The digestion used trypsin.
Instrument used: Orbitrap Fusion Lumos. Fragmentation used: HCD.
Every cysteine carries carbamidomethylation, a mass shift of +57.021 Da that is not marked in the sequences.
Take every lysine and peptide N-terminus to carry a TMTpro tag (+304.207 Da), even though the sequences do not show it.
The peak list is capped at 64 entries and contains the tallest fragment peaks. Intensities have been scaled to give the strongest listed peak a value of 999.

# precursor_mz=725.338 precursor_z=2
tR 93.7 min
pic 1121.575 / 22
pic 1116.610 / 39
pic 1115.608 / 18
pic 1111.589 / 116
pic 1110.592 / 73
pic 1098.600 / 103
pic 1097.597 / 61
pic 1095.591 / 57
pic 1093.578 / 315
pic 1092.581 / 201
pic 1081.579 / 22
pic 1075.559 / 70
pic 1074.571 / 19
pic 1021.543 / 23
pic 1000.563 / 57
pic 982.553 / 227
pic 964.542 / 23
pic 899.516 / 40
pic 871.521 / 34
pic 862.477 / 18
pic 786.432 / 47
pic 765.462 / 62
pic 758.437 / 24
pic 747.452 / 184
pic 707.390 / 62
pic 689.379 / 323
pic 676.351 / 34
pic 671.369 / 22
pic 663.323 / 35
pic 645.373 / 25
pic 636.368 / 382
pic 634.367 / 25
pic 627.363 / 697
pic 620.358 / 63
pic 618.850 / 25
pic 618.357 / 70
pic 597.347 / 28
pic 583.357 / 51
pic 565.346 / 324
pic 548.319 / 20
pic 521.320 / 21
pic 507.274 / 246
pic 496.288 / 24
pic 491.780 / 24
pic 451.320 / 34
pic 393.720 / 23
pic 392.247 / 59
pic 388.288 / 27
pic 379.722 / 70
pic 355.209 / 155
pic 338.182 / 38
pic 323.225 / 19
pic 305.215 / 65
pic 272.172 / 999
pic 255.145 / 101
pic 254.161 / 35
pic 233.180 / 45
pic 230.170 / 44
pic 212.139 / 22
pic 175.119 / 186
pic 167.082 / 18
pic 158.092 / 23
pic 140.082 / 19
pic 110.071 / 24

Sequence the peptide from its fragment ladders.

Precursor (2+) at m/z 725.338: neutral mass 1448.661 Da.

y series (read from the C-terminus; start 19.018, water plus a proton):
y1 175.119: +156.101 = R
y2 272.172: +97.053 = P
y(n) 663.323: +391.151 = an unassigned stretch
Gap from the last y ion to MH+: 786.35 = an unassigned stretch

b ladder, starting at 1.007 for a proton, read from the N-terminus:
b1 392.247: +391.240 = S with the terminal +304.21
b2 507.274: +115.027 = D
b3 620.358: +113.084 = L/I

The complement of y 663.323 lies 167.00 from b 620.358: S(+79.97)

Sequence with mass gaps: SDLS[Phospho][391.151 Da]PR. Leu and Ile weigh the same, so both are written L.

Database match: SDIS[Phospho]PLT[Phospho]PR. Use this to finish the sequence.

PLT[Phospho] weighs 391.151, for the gap of 391.151.
Its calculated mass is 1448.664 Da, and the precursor gives 1448.661.

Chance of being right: 99%
Explained peaks: {"158.09": "y(1)-NH3", "175.12": "y(1)", "254.16": "y(2)-H2O", "255.15": "y(2)-NH3", "272.17": "y(2)", "305.22": "whole tag", "355.21": "y(3)-H3PO4", "392.25": "b(1)", "507.27": "b(2)", "565.35": "y(5)-H3PO4", "620.36": "b(3)", "663.32": "y(5)", "676.35": "p-H3PO4^2", "689.38": "b(4)-H3PO4", "786.43": "b(5)-H3PO4", "899.52": "b(6)-H3PO4"}